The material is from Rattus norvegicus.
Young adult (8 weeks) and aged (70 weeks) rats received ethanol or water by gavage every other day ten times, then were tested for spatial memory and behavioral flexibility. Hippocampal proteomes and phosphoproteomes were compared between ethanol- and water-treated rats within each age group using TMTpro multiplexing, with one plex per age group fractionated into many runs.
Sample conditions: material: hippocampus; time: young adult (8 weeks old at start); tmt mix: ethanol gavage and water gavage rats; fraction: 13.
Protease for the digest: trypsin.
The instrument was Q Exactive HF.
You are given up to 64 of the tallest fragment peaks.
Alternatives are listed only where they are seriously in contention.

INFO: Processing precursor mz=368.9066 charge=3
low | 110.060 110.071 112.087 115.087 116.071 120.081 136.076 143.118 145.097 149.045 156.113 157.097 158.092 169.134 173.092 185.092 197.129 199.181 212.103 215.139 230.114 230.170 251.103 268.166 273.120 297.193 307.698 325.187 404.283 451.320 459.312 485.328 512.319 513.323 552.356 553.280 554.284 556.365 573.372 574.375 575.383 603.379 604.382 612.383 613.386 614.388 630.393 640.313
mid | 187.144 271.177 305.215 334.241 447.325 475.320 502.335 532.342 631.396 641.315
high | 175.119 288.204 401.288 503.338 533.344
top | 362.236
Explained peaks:
| m/z | ion |
|---|---|
| 175.119 | y1 |
| 288.204 | y2 |
| 401.288 | y3 |
| 502.335 | y4 |
| 573.372 | y5 |
| 630.393 | y6 |
| 362.236 | b1 |
| 475.320 | b2 |
| 532.342 | b3 |
| 603.379 | b4 |
| 158.092 | y1-NH3 |
| 271.177 | y2-NH3 |
| 612.383 | y6-H2O |
| 334.241 | a1 |
| 447.325 | a2 |
| 575.383 | a4 |
| 145.097 | internal-AT-CO |
| 173.092 | internal-AT |
| 187.144 | internal-TL-CO |
| 197.129 | internal-TL-H2O |
| 212.103 | internal-GAT-H2O |
| 215.139 | internal-TL |
| 230.114 | internal-GAT |
| 112.087 | immonium R-NH3 |
| 305.215 | cleaved tag |
ID: [TMTpro]-GLGATLLR
P(correct): 99%
Other candidates: none
Formula: C43[13C]7H90N12[15N]2O13
Calculated monoisotopic mass: 1103.6987 Da
Share of listed intensity explained: 64%
Cleavages seen: 7 of 7
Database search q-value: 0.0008
Observed mass: 1103.698 Da